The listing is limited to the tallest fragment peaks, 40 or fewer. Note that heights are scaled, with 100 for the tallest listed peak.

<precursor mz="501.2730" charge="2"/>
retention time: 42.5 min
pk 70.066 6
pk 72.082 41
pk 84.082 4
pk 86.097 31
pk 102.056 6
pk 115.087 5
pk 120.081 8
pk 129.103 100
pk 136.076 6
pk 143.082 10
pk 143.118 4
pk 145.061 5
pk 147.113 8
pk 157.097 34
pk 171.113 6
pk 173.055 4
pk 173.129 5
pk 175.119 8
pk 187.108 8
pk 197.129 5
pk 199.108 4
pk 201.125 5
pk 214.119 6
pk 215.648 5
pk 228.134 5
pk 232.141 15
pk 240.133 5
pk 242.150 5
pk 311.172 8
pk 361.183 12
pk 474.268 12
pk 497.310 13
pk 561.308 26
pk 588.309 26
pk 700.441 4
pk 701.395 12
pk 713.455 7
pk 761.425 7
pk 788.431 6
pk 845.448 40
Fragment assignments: 175.119 -> y1, 232.141 -> y2, 361.183 -> y3, 474.268 -> y4, 588.309 -> y5, 701.395 -> y6, 788.431 -> y7, 845.448 -> y8, 157.097 -> b2, 214.119 -> b3, 129.103 -> a2, 145.061 -> internal GS, 173.129 -> internal SL-CO, 201.125 -> internal SL, 228.134 -> internal LN, 72.082 -> V immonium, 86.097 -> L/I immonium, 102.056 -> E immonium
Top hit: GVGSLNLEGR
Conf.: 99%
PTMs: none; Formula: C41H72N14O15; Theoretical neutral mass: 1000.5302 Da; Precursor error: +1.3 ppm; Cleavages seen: 8 of 9; Protein match: Adhesin domain-containing protein (Esi_0024_0144, D8LJ91); Protein positions: 68-77; Protein's organism: Ectocarpus siliculosus; Precursor neutral mass: 1000.531 Da; Specificity: one end was not made by the enzyme

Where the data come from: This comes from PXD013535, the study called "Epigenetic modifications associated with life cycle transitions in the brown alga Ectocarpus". The sample was prepared from Ectocarpus siliculosus. Experimental condition: strain: Ec32; material: histones from isolated nuclei; extract: acid-extracted histones, SDS-PAGE gel band, protease digest. Digestion of the proteins employed trypsin. Instrument: Q Exactive HF-X; fragmentation: HCD.